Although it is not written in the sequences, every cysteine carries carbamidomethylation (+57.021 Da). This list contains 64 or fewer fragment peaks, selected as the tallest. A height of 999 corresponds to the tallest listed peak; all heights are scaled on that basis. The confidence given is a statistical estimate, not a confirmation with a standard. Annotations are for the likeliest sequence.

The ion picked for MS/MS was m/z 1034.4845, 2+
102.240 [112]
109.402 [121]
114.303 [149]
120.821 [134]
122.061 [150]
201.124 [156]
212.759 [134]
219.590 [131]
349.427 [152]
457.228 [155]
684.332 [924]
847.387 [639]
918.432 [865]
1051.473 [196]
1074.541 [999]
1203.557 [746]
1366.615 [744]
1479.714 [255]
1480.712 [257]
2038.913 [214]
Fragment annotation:
684.33 → y6
847.39 → y7 +Y
918.43 → y8 +A
1074.54 → y10 +GV
1203.56 → y11 +E
1366.62 → y12 +Y
1479.71 → y13 +L
1051.47 → b10
201.12 → a2
1480.71 → y13 13C
Hits:
#1 EVTDGSLYEGVAYGSYTTR [probable]
PTMs: none | Explained intensity: 80% | Protein match: Dermatan-sulfate epimerase (DSE, Q9UL01) | Organism: Homo sapiens | Order not shown by the fragments: E1-S6, G14-R19

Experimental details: The sample comes from Homo sapiens. The sample: strain: HMEC; material: cell line. Digestion of the proteins employed trypsin. Fragmentation mode: HCD.